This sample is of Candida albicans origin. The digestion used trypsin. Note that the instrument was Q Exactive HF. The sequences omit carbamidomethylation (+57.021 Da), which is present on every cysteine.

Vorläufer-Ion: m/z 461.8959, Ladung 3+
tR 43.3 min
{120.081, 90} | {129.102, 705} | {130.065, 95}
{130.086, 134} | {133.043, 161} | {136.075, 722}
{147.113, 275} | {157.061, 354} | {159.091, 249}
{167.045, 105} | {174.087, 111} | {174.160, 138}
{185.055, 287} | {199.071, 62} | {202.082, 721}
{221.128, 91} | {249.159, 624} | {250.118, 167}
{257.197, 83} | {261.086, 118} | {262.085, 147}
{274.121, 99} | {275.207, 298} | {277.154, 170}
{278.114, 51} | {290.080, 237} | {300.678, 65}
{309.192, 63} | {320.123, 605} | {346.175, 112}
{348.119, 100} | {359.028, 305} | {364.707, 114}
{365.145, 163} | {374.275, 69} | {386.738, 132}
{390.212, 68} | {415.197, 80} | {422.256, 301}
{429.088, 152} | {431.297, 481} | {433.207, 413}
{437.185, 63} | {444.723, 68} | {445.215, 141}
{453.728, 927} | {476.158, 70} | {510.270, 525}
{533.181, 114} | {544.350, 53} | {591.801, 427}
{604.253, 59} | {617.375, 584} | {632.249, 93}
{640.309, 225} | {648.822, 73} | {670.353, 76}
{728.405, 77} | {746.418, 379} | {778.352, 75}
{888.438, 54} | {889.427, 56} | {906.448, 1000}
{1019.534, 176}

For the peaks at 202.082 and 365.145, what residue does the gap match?
The gap equals 163.063 and corresponds to tyrosine (Y), which has a residue mass of 163.063.

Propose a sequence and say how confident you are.
SNYLCEWGVKK, probability 99%

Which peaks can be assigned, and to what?
906.448 -> y7 | 453.728 -> y7++ | 136.075 -> imm Y | 202.082 -> b2 | 129.102 -> y1-H2O | 249.159 -> int YL-CO | 617.375 -> y5 | 510.270 -> y8++ | 431.297 -> y4 | 591.801 -> y9++ | 746.418 -> y6 | 275.207 -> y2 | 185.055 -> b2-NH3 | 147.113 -> y1 | 159.091 -> imm W | 290.080 -> int CE | 640.309 -> y10-NH3++ | 1019.534 -> y8 | 277.154 -> int YL | 250.118 -> int NY-CO | 365.145 -> b3 | 133.043 -> imm C(cam) | 262.085 -> int CE-CO | 445.215 -> y7-NH3++ | 130.086 -> y1-NH3 | 533.181 -> int CEWG | 364.707 -> y6-H2O++ | 174.087 -> a2 | 348.119 -> b3-NH3 | 274.121 -> int LC | 257.197 -> y2-H2O | 728.405 -> y6-H2O | 648.822 -> y10++ | 476.158 -> int CEW | 374.275 -> y3 | 444.723 -> y7-H2O++ | 300.678 -> y5-NH3++ | 437.185 -> int YLC | 309.192 -> y5++ | 889.427 -> y7-NH3 | 888.438 -> y7-H2O | 278.114 -> int NY

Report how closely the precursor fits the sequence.
The calculated value is m/z 461.8957, and the resulting error is +0.4 ppm.